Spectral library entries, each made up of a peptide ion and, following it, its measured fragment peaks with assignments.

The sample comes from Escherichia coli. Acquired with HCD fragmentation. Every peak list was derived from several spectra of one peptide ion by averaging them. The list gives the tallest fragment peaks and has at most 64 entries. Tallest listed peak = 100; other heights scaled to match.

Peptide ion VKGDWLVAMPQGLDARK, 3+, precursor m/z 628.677
<pre>
m/z: 136.0768; Int: 7
m/z: 157.1348; Int: 8
m/z: 159.0932; Int: 8 = immonium W
m/z: 175.1202; Int: 9
m/z: 183.1507; Int: 5
m/z: 187.1455; Int: 8
m/z: 198.1249; Int: 6 = internal PQ-CO
m/z: 215.1416; Int: 7
m/z: 217.1198; Int: 6
m/z: 226.1203; Int: 19 = internal PQ
m/z: 228.1720; Int: 6 = b(2)
m/z: 246.1578; Int: 13
m/z: 283.1423; Int: 5 = internal PQG
m/z: 284.1632; Int: 6
m/z: 314.1731; Int: 12
m/z: 359.1363; Int: 11 = internal GDW
m/z: 374.2536; Int: 32 = y(3)
m/z: 378.7063; Int: 5
m/z: 385.7155; Int: 7 = y(7)-NH3(2+)
m/z: 399.7315; Int: 5 = b(7)(2+)
m/z: 400.2251; Int: 6 = b(4)
m/z: 425.2355; Int: 13
m/z: 442.7543; Int: 62 = y(8)(2+)
m/z: 469.2917; Int: 5
m/z: 472.2190; Int: 9 = internal GDWL
m/z: 489.2832; Int: 9 = y(4)
m/z: 508.2754; Int: 8 = y(9)(2+)
m/z: 511.2549; Int: 6 = internal PQGLD
m/z: 531.2932; Int: 6
m/z: 571.2905; Int: 8
m/z: 639.3127; Int: 8
m/z: 640.3137; Int: 15
m/z: 641.3122; Int: 15
m/z: 659.3883; Int: 45 = y(6)
m/z: 681.3741; Int: 8 = b(6)-H2O
m/z: 699.3876; Int: 24 = b(6)
m/z: 717.4251; Int: 6
m/z: 738.3895; Int: 5
m/z: 739.3856; Int: 6
m/z: 740.3860; Int: 6
m/z: 752.4147; Int: 5
m/z: 756.4055; Int: 15
m/z: 770.4250; Int: 22 = y(7)-NH3
m/z: 774.4371; Int: 7
m/z: 787.4480; Int: 18 = y(7)
m/z: 798.4553; Int: 18 = b(7)
m/z: 828.9272; Int: 7
m/z: 849.4639; Int: 6
m/z: 852.4304; Int: 5
m/z: 853.4280; Int: 10
m/z: 854.4270; Int: 17
m/z: 867.4786; Int: 6 = y(8)-NH3
m/z: 869.4946; Int: 38 = b(8)
m/z: 879.5116; Int: 7
m/z: 884.5007; Int: 100 = y(8)
m/z: 901.4671; Int: 8
m/z: 1000.5351; Int: 17 = b(9)
m/z: 1015.5457; Int: 12 = y(9)
m/z: 1040.5317; Int: 11
m/z: 1041.5327; Int: 18
m/z: 1072.6105; Int: 6
m/z: 1086.5800; Int: 18 = y(10)
m/z: 1142.5822; Int: 6
m/z: 1185.6509; Int: 6 = y(11)
</pre>
Confidence in the match: 99%

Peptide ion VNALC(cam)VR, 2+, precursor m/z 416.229
<pre>
m/z: 102.0554; Int: 7
m/z: 110.0717; Int: 16
m/z: 115.0870; Int: 8
m/z: 120.0810; Int: 15
m/z: 127.0868; Int: 11
m/z: 129.1024; Int: 47
m/z: 130.0864; Int: 18
m/z: 131.0816; Int: 8
m/z: 133.0431; Int: 7 = immonium C(cam)
m/z: 136.0759; Int: 23
m/z: 143.1180; Int: 9
m/z: 147.1129; Int: 28
m/z: 155.0815; Int: 11
m/z: 157.1336; Int: 8
m/z: 158.0925; Int: 21 = y(1)-NH3
m/z: 159.0766; Int: 7
m/z: 166.0500; Int: 12
m/z: 169.0971; Int: 21
m/z: 169.1335; Int: 9
m/z: 173.0922; Int: 13
m/z: 175.1190; Int: 82 = y(1)
m/z: 183.0764; Int: 24
m/z: 186.1238; Int: 11 = a(2)
m/z: 187.1442; Int: 10
m/z: 197.0921; Int: 19 = b(2)-NH3
m/z: 197.1285; Int: 17
m/z: 200.1029; Int: 32
m/z: 201.0871; Int: 7
m/z: 214.1186; Int: 37 = b(2)
m/z: 215.1391; Int: 9
m/z: 228.1343; Int: 9
m/z: 232.1114; Int: 8
m/z: 240.1341; Int: 20
m/z: 244.1654; Int: 7
m/z: 248.1603; Int: 13
m/z: 251.1662; Int: 16
m/z: 253.0929; Int: 11
m/z: 253.1656; Int: 10
m/z: 257.1606; Int: 12 = a(3)
m/z: 258.1448; Int: 7
m/z: 268.1652; Int: 7
m/z: 270.1923; Int: 7
m/z: 271.1763; Int: 6
m/z: 274.1871; Int: 18 = y(2)
m/z: 285.1555; Int: 9 = b(3)
m/z: 288.2027; Int: 73
m/z: 302.5652; Int: 9
m/z: 345.1588; Int: 7 = internal ALC(cam)
m/z: 353.2178; Int: 18
m/z: 371.7050; Int: 10
m/z: 399.2716; Int: 7
m/z: 405.2276; Int: 8
m/z: 434.2175; Int: 65 = y(3)
m/z: 510.2548; Int: 9
m/z: 519.2697; Int: 31
m/z: 547.3014; Int: 45 = y(4)
m/z: 596.3503; Int: 9
m/z: 618.3379; Int: 100 = y(5)
m/z: 631.3752; Int: 14
m/z: 632.3537; Int: 81
m/z: 660.3498; Int: 7
m/z: 715.3540; Int: 31 = y(6)-NH3
m/z: 732.3805; Int: 88 = y(6)
m/z: 743.3896; Int: 19
</pre>
Confidence in the match: 99%

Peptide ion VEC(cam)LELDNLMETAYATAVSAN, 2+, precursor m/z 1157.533
<pre>
m/z: 131.0817; Int: 12 = internal SA-CO
m/z: 133.0430; Int: 18 = immonium C(cam)
m/z: 133.0609; Int: 100 = y(1)
m/z: 136.0759; Int: 77 = immonium Y
m/z: 145.0972; Int: 10
m/z: 155.0821; Int: 12
m/z: 159.0763; Int: 22 = internal SA
m/z: 169.0975; Int: 14 = internal VS-H2O
m/z: 171.1124; Int: 19 = internal AV
m/z: 187.0712; Int: 13 = y(2)-NH3
m/z: 187.1076; Int: 10 = internal VS
m/z: 201.1233; Int: 21 = a(2)
m/z: 204.0978; Int: 37 = y(2)
m/z: 207.1134; Int: 13
m/z: 213.0872; Int: 11
m/z: 226.1186; Int: 22
m/z: 228.1351; Int: 12 = internal NL
m/z: 229.1185; Int: 31 = b(2)
m/z: 240.1342; Int: 30
m/z: 246.1262; Int: 13 = internal C(cam)L-CO
m/z: 274.1228; Int: 15 = internal C(cam)L
m/z: 290.0800; Int: 11 = internal EC(cam)
m/z: 291.1299; Int: 51 = y(3)
m/z: 298.1398; Int: 14
m/z: 302.5116; Int: 15
m/z: 311.1709; Int: 18
m/z: 313.1514; Int: 12
m/z: 318.1452; Int: 58
m/z: 344.1274; Int: 14
m/z: 385.1544; Int: 11
m/z: 389.1428; Int: 63
m/z: 390.1981; Int: 30 = y(4)
m/z: 411.2229; Int: 25
m/z: 412.2203; Int: 14
m/z: 461.2365; Int: 23 = y(5)
m/z: 502.2331; Int: 31 = b(4)
m/z: 514.1981; Int: 15
m/z: 516.2461; Int: 14 = internal C(cam)LEL
m/z: 532.2071; Int: 15 = internal EC(cam)LE
m/z: 562.2815; Int: 12 = y(6)
m/z: 567.2816; Int: 9
m/z: 627.2848; Int: 9
m/z: 631.2752; Int: 56 = b(5)
m/z: 633.3208; Int: 10 = y(7)
m/z: 645.2915; Int: 14
m/z: 699.3316; Int: 10
m/z: 701.3195; Int: 10
m/z: 715.3201; Int: 19
m/z: 724.3192; Int: 12
m/z: 742.3206; Int: 12
m/z: 744.3610; Int: 43 = b(6)
m/z: 750.8395; Int: 47
m/z: 841.3785; Int: 12 = b(7)-H2O
m/z: 858.3996; Int: 10
m/z: 859.3833; Int: 23 = b(7)
m/z: 956.3984; Int: 10 = b(8)-NH3
m/z: 973.4308; Int: 19 = b(8)
m/z: 1069.4933; Int: 12 = b(9)-NH3
m/z: 1086.5161; Int: 65 = b(9)
m/z: 1200.5302; Int: 10 = b(10)-NH3
m/z: 1217.5530; Int: 23 = b(10)
m/z: 1346.5952; Int: 11 = b(11)
m/z: 1430.6299; Int: 17 = b(12)-NH3
m/z: 1500.6730; Int: 22 = b(13)-H2O
</pre>
Confidence in the match: 99%

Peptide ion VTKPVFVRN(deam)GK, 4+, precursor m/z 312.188
<pre>
m/z: 91.0545; Int: 3
m/z: 92.2617; Int: 2
m/z: 102.0553; Int: 5
m/z: 110.0715; Int: 20
m/z: 112.0872; Int: 3 = immonium R-NH3
m/z: 115.0868; Int: 2
m/z: 120.0810; Int: 12 = immonium F
m/z: 129.1024; Int: 100 = y(1)-H2O
m/z: 130.0863; Int: 4 = y(1)-NH3
m/z: 136.0758; Int: 4
m/z: 143.1178; Int: 2
m/z: 147.1127; Int: 5 = y(1)
m/z: 149.0231; Int: 2
m/z: 155.0813; Int: 2
m/z: 155.1178; Int: 2
m/z: 157.1333; Int: 2
m/z: 158.0922; Int: 2
m/z: 166.0609; Int: 4
m/z: 169.0971; Int: 2
m/z: 169.1336; Int: 44
m/z: 175.1189; Int: 15
m/z: 177.1021; Int: 2
m/z: 185.1281; Int: 2
m/z: 186.1234; Int: 2 = y(2)-H2O
m/z: 195.1129; Int: 2
m/z: 197.1284; Int: 14
m/z: 201.1233; Int: 2 = b(2)
m/z: 204.1342; Int: 11 = y(2)
m/z: 211.1192; Int: 13
m/z: 212.1397; Int: 3
m/z: 219.1486; Int: 4
m/z: 223.1555; Int: 7
m/z: 228.1455; Int: 8
m/z: 230.1497; Int: 6
m/z: 242.6350; Int: 5
m/z: 243.1360; Int: 7
m/z: 251.1501; Int: 13
m/z: 271.2631; Int: 3
m/z: 276.1663; Int: 2
m/z: 306.5113; Int: 2 = y(8)(3+)
m/z: 319.1608; Int: 2 = y(3)
m/z: 341.2184; Int: 4
m/z: 344.1971; Int: 2 = internal PVF
m/z: 347.2036; Int: 6
m/z: 357.7004; Int: 2
m/z: 361.2026; Int: 4 = y(6)(2+)
m/z: 403.2447; Int: 2 = internal FVR
m/z: 410.7375; Int: 3 = y(7)(2+)
m/z: 421.2558; Int: 6
m/z: 459.2639; Int: 12 = y(8)(2+)
m/z: 475.2626; Int: 2 = y(4)
m/z: 484.2623; Int: 4
m/z: 485.2667; Int: 5
m/z: 518.2730; Int: 8 = internal FVRN(deam)
m/z: 574.3302; Int: 5 = y(5)
m/z: 593.3041; Int: 4
m/z: 599.3618; Int: 1 = internal PVFVR
m/z: 617.3514; Int: 3
m/z: 692.3725; Int: 2
m/z: 704.3801; Int: 2
m/z: 714.3931; Int: 4 = internal PVFVRN(deam)
m/z: 721.3994; Int: 26 = y(6)
m/z: 789.4256; Int: 2
m/z: 820.4674; Int: 10 = y(7)
</pre>
Confidence in the match: 99%

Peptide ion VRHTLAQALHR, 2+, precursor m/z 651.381
<pre>
m/z: 110.0717; Int: 39 = immonium H
m/z: 112.0874; Int: 8 = immonium R-NH3
m/z: 115.0869; Int: 5
m/z: 129.1025; Int: 28
m/z: 130.0866; Int: 9
m/z: 147.1129; Int: 11
m/z: 156.0771; Int: 4
m/z: 157.1086; Int: 7 = y(1)-H2O
m/z: 158.0927; Int: 9 = y(1)-NH3
m/z: 175.1191; Int: 100 = y(1)
m/z: 197.1285; Int: 5
m/z: 239.1503; Int: 50 = b(2)-NH3
m/z: 252.1459; Int: 7
m/z: 256.1770; Int: 27 = b(2)
m/z: 295.1515; Int: 10 = y(2)-NH3
m/z: 312.1782; Int: 10 = y(2)
m/z: 439.2559; Int: 8 = b(8)(2+)
m/z: 496.2992; Int: 5 = y(4)
m/z: 514.7920; Int: 10 = y(9)-H2O(2+)
m/z: 523.7974; Int: 11 = y(9)(2+)
m/z: 573.3314; Int: 5
m/z: 593.3293; Int: 9 = y(10)-NH3(2+)
m/z: 601.8487; Int: 4 = y(10)(2+)
m/z: 621.3654; Int: 17
m/z: 629.3684; Int: 12
m/z: 633.8643; Int: 11
m/z: 642.3802; Int: 16 = parent-H2O(2+)
m/z: 642.8706; Int: 58 = parent-NH3(2+)
m/z: 695.3946; Int: 11 = y(6)
m/z: 808.4801; Int: 12 = y(7)
m/z: 877.4993; Int: 7 = b(8)
m/z: 909.5269; Int: 16 = y(8)
m/z: 962.5902; Int: 10 = a(9)
m/z: 990.5831; Int: 17 = b(9)
m/z: 1046.5861; Int: 43 = y(9)
m/z: 1099.6494; Int: 8 = a(10)
m/z: 1127.6439; Int: 27 = b(10)
m/z: 1145.6556; Int: 6
</pre>
Confidence in the match: 99%